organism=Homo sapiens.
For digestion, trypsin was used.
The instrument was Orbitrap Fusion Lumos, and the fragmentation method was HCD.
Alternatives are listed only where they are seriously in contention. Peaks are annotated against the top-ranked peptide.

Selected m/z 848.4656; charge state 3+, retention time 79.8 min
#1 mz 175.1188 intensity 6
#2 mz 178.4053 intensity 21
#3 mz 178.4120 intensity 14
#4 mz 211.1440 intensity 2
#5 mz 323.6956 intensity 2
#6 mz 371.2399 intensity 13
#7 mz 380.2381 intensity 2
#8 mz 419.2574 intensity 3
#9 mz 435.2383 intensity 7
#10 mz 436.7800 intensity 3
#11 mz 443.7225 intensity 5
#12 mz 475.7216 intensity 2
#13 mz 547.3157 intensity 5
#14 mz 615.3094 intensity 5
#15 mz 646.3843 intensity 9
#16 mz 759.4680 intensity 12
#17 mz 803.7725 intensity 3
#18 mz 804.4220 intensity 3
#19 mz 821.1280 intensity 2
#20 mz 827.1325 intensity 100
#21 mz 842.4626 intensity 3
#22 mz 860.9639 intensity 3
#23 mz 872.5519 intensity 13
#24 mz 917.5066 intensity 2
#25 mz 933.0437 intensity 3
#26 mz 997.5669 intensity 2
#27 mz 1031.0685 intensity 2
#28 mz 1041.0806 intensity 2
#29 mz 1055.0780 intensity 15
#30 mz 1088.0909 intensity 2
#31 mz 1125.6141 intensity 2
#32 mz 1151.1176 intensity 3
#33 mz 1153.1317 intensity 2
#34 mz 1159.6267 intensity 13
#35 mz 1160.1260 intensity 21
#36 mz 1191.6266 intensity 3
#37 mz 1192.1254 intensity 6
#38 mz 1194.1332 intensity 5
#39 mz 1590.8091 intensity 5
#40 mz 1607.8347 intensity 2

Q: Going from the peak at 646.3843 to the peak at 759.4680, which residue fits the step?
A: Here the gap is 113.0837, a match for leucine or isoleucine (L/I) with its residue mass of 113.0841.

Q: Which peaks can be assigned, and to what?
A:
| m/z | ion |
|---|---|
| 175.1188 | y1 +R |
| 435.2383 | y3 +LM(ox) |
| 475.7216 | y7²⁺ |
| 419.2574 | b1 +(tmtpro)-N |
| 547.3157 | b2 +Q |
| 646.3843 | b3 +V |
| 759.4680 | b4 +I |
| 872.5519 | b5 +I |
| 933.0437 | b14²⁺ |
| 997.5669 | b15²⁺ +E |
| 1055.0780 | b16²⁺ +D |
| 371.2399 | y3-CH4SO |
| 615.3094 | y5-CH4SO |
| 443.7225 | y7-CH4SO²⁺ |
| 1607.8347 | y14-CH4SO |
| 827.1325 | precursor-CH4SO³⁺ |
| 842.4626 | precursor-H2O³⁺ |

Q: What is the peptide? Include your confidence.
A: (tmtpro)-NQVIIPLVLSPDRDEDLM(ox)R (confident, 99%)

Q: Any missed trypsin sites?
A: Missed sites: 1, after R13.